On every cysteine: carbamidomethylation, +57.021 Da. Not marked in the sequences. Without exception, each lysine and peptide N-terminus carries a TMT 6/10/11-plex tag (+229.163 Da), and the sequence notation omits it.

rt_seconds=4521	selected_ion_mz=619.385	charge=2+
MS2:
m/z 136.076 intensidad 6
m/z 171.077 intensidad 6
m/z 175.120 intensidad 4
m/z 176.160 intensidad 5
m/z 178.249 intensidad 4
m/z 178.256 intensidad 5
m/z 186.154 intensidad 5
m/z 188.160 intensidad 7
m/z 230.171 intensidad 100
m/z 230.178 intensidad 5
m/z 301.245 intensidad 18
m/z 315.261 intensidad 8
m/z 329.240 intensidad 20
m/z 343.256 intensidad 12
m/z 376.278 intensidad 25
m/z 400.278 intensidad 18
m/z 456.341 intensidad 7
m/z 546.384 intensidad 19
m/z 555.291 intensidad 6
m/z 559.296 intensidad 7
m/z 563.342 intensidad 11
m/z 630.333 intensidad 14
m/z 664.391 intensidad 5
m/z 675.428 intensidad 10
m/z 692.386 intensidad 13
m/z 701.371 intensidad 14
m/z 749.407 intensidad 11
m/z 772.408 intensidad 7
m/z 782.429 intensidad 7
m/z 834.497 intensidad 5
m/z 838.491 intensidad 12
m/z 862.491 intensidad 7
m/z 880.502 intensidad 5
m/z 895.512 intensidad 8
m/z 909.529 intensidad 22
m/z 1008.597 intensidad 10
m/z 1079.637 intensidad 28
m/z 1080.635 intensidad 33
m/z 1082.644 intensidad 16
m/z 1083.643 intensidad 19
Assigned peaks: {"y1 +K": 376.278, "y3 +GL": 546.384, "y4 +E": 675.428, "y5 +Y": 838.491, "y6 +A": 909.529, "b1 +V": 329.240, "b2 +A": 400.278, "b3 +Y": 563.342, "b4 +E": 692.386, "b5 +G": 749.407, "b6 +L": 862.491, "a1": 301.245, "a4": 664.391, "a6": 834.497, "immonium Y": 136.076, "intact tag": 230.171}
Best hit: VAYEGLK (prob. 99%)
Calculated monoisotopic mass: 1236.7484 Da
Share of listed intensity explained: 55%
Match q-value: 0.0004
Protein: Peptidoglycan glycosyltransferase (Dhaf_3845, B8FS73)
Position in protein: 143-149
Neutral mass: 1236.755 Da

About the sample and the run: Derived from Desulfitobacterium hafniense DCB-2. Experimental condition: strain: DCB-2; material: cells; extract: OFF-Gel peptide fraction; fraction: 07. Cleavage enzyme: trypsin. Recorded with HCD fragmentation (instrument: Orbitrap Fusion Lumos).